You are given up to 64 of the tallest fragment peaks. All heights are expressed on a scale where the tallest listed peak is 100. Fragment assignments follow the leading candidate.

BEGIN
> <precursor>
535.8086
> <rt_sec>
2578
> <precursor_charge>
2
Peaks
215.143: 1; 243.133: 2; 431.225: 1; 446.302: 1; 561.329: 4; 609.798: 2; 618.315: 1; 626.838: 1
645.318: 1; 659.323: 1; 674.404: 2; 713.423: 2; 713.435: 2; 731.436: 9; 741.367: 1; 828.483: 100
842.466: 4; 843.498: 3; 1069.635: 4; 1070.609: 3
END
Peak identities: 828.483 y8, 731.436 y7, 561.329 y5, 1070.609 precursor, 713.423 y7-H2O, 243.133 b2, 674.404 y6, 215.143 a2, 446.302 y4
Assignment: LEPGLDVSLK
Probability correct: 0.99
PTMs: none
Precursor error: +0.7 ppm
Protein's organism: Bos taurus
Observed mass: 1069.603 Da
Residues whose order the peaks leave open: L1-E2, V7-K10

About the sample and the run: Species: Bos taurus. Conditions of this sample: material: feces; setting: rewilded free-ranging herd, forest and coastal foraging; extract: microbial cell protein, in-gel tryptic digest. Enzyme used for proteolysis: trypsin. Instrument = timsTOF Pro.